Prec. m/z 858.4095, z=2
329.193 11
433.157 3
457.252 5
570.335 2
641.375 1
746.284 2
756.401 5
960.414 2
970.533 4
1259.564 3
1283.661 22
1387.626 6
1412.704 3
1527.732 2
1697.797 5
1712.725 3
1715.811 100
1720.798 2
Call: STDEPSEK[+86.0368]DALQPGR - 0.90
Elemental formula: C70H114N20O30
Theoretical neutral mass: 1714.8010 Da
Error: +2.0 ppm
Share of listed intensity explained: 94%
Bond coverage: 9 of 14
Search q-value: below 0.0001
From protein: Fructose-1,6-bisphosphatase 1 (Fbp1, Q9QXD6)
Location: 144-158
Measured neutral mass: 1714.804 Da
Stretches of unproven order: S1-T2, P5-E7, P13-R15
Peak labels: 329.193 [y3+] | 457.252 [y4+] | 570.335 [y5+] | 641.375 [y6+] | 756.401 [y7+] | 970.533 [y8+] | 1283.661 [y11+] | 1412.704 [y12+] | 1527.732 [y13+] | 433.157 [b4+] | 746.284 [b7+] | 960.414 [b8+] | 1259.564 [b11+] | 1387.626 [b12+] | 1715.811 [precursor+]

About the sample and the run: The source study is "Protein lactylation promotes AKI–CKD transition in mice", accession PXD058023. Source organism: Mus musculus. The proteins had been digested by trypsin. Source instrument: timsTOF Pro. Where isotope peaks gave a fragment's charge, it was converted to its singly charged m/z.